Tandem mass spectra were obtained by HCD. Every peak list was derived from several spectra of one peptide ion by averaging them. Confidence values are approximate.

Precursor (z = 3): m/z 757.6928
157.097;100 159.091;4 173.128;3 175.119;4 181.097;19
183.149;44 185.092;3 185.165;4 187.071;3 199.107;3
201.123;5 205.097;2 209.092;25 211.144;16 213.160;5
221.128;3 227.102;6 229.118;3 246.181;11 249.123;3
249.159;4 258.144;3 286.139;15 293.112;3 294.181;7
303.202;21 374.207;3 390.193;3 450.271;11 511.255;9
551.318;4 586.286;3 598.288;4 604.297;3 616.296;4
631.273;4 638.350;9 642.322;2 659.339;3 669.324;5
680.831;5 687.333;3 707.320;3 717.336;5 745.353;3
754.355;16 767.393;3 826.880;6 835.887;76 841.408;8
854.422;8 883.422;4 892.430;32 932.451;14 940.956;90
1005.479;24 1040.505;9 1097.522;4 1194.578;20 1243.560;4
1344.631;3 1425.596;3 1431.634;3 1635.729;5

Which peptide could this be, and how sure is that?
GVEPIYETM(cam)PGWSESTFGVK
Estimated confidence: 90%
Other possibilities: GVEPIYE(cam)TMPGWSESTFGVK - 5%
Positional isomers that this scan does not fully resolve.

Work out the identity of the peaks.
[(157.097, "b2"), (159.091, "immonium W"), (246.181, "y2"), (258.144, "a3"), (286.139, "b3"), (303.202, "y3"), (374.207, "int. PIY"), (450.271, "y4"), (551.318, "y5"), (604.297, "int. PIYET"), (638.350, "y6"), (659.339, "b6"), (767.393, "y7"), (854.422, "y8"), (1040.505, "y9"), (1097.522, "y10"), (1194.578, "y11")]